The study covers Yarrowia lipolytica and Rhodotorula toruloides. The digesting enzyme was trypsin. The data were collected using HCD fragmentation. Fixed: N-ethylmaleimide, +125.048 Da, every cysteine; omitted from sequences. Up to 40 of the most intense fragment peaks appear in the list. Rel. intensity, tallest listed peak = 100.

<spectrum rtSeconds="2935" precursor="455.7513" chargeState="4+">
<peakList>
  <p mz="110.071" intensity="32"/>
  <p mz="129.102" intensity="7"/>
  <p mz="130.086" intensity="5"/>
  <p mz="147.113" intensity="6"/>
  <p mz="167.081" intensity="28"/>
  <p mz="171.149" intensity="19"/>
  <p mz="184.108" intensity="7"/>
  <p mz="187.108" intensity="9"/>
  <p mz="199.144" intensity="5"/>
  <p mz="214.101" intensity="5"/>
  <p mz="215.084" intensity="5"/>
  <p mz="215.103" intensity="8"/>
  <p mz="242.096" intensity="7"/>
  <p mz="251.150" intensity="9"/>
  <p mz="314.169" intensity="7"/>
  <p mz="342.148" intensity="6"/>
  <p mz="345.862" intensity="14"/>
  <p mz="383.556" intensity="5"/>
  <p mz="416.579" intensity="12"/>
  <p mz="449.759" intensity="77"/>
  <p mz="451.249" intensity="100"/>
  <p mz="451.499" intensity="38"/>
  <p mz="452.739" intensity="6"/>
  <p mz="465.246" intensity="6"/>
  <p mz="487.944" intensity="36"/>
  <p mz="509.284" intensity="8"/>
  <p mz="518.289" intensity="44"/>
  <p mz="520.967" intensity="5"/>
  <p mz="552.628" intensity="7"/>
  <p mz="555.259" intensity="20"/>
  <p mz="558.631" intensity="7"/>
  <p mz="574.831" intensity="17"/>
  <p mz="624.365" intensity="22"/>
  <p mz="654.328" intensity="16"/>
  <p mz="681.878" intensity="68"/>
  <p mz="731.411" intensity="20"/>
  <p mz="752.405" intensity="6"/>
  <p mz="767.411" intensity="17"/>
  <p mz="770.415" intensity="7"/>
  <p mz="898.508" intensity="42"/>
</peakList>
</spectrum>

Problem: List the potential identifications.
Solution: QMVVDVLHPTRPNVSK
Assignment confidence: 99%

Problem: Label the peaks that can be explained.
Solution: 110.071 imm. H, 129.102 y1-H2O, 130.086 y1-NH3, 147.113 y1, 171.149 internal VV-CO, 187.108 internal VS, 199.144 internal VV, 215.103 internal VD, 242.096 b2-H2O, 251.150 internal LH, 314.169 internal VVD, 342.148 b3-NH3, 345.862 y9+++, 383.556 y10+++, 416.579 y11+++, 449.759 y8++, 451.249 precursor-H2O++++, 451.499 precursor-NH3++++, 452.739 b8-H2O++, 465.246 internal DVLH, 487.944 y13+++, 509.284 y9-H2O++, 518.289 y9++, 520.967 y14+++, 555.259 b5-H2O, 558.631 b15+++, 574.831 y10++, 624.365 y11++, 654.328 b6-H2O, 681.878 y12++, 731.411 y13++, 767.411 b7-H2O, 898.508 y8

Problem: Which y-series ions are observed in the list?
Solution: y1, y8, y9, y10, y11, y12, y13 and y14.

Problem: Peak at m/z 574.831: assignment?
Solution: That's y10++ at m/z 574.831, in other words the last 10 residues (LHPTRPNVSK), charge 2+.

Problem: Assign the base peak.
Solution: m/z 451.249 is identified as precursor-H2O++++, representing the whole peptide after loss of water.